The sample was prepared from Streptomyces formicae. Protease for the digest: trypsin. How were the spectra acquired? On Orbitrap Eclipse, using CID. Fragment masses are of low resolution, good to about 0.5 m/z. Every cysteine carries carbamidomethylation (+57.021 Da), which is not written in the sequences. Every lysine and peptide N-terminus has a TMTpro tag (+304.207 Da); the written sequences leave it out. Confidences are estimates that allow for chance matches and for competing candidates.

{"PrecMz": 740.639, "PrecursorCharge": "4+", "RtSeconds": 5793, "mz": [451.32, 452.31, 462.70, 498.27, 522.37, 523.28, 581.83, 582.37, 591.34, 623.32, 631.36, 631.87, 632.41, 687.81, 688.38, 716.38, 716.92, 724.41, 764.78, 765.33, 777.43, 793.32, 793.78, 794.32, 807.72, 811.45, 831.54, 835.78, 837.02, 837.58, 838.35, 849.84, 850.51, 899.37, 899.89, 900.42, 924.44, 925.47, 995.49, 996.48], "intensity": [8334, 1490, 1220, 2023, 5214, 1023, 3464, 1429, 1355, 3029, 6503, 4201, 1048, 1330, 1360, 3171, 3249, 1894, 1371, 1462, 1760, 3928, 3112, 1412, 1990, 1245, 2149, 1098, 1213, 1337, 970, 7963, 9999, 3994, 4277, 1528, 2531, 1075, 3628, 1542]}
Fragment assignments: [(451.32, "y1 +K"), (522.37, "y2 +A"), (623.32, "y3 +T"), (724.41, "y4 +T"), (837.58, "y5 +I"), (581.83, "y8²⁺ +PDL"), (631.36, "y9²⁺ +V"), (688.38, "y10²⁺ +I"), (716.92, "y11²⁺ +G"), (591.34, "b3 +TGQ"), (777.43, "b4 +W"), (924.44, "b5 +F"), (995.49, "b6 +A"), (765.33, "b10²⁺"), (793.32, "b11²⁺ +G"), (849.84, "b12²⁺ +I"), (899.89, "b13²⁺ +V"), (452.31, "y1+i"), (523.28, "y2+i"), (925.47, "b5+i"), (996.48, "b6+i")]
Best hit: TGQWFACEDEGIVPDLITTAK (99%)
Theoretical neutral mass: 2958.5294 Da
Share of listed intensity explained: 60%
Cleavages seen: 13 of 20
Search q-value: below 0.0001
Measured neutral mass: 2958.527 Da
Order not shown by the fragments: T1-Q3, C7-E10, P14-L16